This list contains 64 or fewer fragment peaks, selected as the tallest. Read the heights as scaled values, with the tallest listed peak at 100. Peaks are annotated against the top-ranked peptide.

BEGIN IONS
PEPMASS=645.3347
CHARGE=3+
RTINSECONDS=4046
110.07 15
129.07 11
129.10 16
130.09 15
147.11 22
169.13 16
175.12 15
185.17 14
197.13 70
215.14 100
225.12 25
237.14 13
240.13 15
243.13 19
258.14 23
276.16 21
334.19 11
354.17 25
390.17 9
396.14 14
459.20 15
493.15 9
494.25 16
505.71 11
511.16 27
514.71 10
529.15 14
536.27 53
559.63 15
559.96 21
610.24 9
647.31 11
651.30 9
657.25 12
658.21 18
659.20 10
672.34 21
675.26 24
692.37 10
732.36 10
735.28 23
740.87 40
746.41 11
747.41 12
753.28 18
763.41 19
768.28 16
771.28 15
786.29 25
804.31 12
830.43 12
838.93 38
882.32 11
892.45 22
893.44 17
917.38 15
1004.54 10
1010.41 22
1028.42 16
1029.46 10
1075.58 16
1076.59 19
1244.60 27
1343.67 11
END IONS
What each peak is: {"y1 +R": 175.12, "y5": 692.37, "y6 +A": 763.41, "y7 +E": 892.45, "y10 +NTH": 1244.60, "y11 +V": 1343.67, "y11++": 672.34, "y12++ +H": 740.87, "y14++ +PV": 838.93, "b3 +ASV": 258.14, "y12-NH3++": 732.36, "b3-H2O": 240.13, "internal PVH": 334.19, "immonium H": 110.07}
Best candidate: ASVPVHVNTHEALW[Dioxidation]VSR
Estimated confidence: 85%
Not ruled out: none in contention
Modifications: dioxidation on W14
Error: +0.9 ppm
Matched intensity: 22%
Cleavages seen: 8 of 16
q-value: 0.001
Protein: Possible glyoxalase II (Hydroxyacylglutathione hydrolase) (GLX II) (Rv0634c, I6Y4A5)
Location: 97-113
Species: Mycobacterium tuberculosis
Measured neutral mass: 1932.982 Da

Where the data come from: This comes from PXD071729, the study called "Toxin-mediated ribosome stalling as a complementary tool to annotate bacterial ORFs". The sample was prepared from Mycobacterium tuberculosis H37Rv. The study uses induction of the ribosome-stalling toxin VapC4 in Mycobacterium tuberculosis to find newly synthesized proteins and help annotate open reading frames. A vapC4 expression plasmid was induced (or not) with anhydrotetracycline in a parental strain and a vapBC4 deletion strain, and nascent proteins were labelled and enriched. The peptides result from digestion with trypsin. The instrument used was Orbitrap Eclipse.